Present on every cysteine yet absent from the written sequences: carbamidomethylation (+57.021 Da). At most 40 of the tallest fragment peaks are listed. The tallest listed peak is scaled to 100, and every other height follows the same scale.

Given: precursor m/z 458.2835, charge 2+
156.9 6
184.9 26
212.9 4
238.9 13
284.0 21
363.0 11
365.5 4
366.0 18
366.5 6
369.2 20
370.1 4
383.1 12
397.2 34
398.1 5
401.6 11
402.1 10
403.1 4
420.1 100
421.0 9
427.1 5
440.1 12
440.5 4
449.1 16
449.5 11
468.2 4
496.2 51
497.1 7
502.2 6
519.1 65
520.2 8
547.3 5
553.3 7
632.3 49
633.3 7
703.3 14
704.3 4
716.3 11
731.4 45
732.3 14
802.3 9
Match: IAVIVGSTR, 0.99
Precursor error: -2.7 ppm | Share of listed intensity explained: 81% | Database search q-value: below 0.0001 | Neutral mass: 914.552 Da | Order taken from the database: S7-R9
Interpreted peaks: y3 (363.0), y4 (420.1), y5 (519.1), y6 (632.3), y7 (731.4), y7^2+ (366.0), y8 (802.3), y8^2+ (401.6), b2 (184.9), b3 (284.0), b4 (397.2), b5 (496.2), b6 (553.3), y5-NH3 (502.2), a4 (369.2), a5 (468.2), p-H2O^2+ (449.1), b4 13C (398.1), y4 13C (421.0), b5 13C (497.1), y5 13C (520.2), y6 13C (633.3), y7 13C (732.3)

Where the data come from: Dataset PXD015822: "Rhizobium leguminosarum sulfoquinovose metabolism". The sample analysed here came from Rhizobium cf. leguminosarum. Whole-cell lysates in SDS buffer, acetone precipitation, urea/thiourea resuspension, TCEP reduction, chloroacetamide alkylation, overnight trypsin digestion, C18 StageTip cleanup; label-free DDA on LTQ Orbitrap Elite. Sample details: material: whole cell lysate; treatment: sulfoquinovose. The protein sample was treated with trypsin for digestion. Run on LTQ Orbitrap Elite, fragmented with CID. The fragment scans are low resolution (about ±0.5 m/z).